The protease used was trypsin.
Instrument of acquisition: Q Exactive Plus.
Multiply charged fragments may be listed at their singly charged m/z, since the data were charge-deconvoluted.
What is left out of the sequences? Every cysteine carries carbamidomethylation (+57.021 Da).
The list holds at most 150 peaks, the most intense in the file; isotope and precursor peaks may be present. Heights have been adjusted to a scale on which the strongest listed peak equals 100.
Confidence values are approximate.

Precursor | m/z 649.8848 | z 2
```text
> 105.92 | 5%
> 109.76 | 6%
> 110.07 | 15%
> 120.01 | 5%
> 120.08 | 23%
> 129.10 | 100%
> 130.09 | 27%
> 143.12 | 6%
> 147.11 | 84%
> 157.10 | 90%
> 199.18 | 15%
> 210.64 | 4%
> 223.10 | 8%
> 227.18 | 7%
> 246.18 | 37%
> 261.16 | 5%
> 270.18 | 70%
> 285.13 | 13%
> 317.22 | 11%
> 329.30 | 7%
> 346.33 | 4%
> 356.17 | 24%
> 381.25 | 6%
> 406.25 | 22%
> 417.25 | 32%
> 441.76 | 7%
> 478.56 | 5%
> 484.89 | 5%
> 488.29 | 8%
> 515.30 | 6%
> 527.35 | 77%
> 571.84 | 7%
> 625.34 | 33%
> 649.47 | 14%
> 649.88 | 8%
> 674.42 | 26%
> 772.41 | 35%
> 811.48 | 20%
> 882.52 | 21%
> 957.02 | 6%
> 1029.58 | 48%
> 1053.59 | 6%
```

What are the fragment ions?
m/z 110.07: imm(H)
m/z 120.08: imm(F)
m/z 129.10: a1
m/z 130.09: y1-NH3
m/z 147.11: y1
m/z 157.10: b1
m/z 246.18: y2
m/z 261.16: int IF
m/z 270.18: b2
m/z 285.13: int HF
m/z 317.22: y3
m/z 356.17: int FAH
m/z 381.25: int PIAV
m/z 406.25: y7^2
m/z 417.25: b3
m/z 441.76: y8^2
m/z 488.29: b4
m/z 515.30: y9^2
m/z 527.35: y5
m/z 571.84: y10^2
m/z 625.34: b5
m/z 649.88: parent^2
m/z 674.42: y6
m/z 772.41: b6
m/z 811.48: y7
m/z 882.52: y8
m/z 1029.58: y9
m/z 1053.59: b9

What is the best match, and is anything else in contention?
- [Carbamyl]-IIFAHFPIAVK (probable)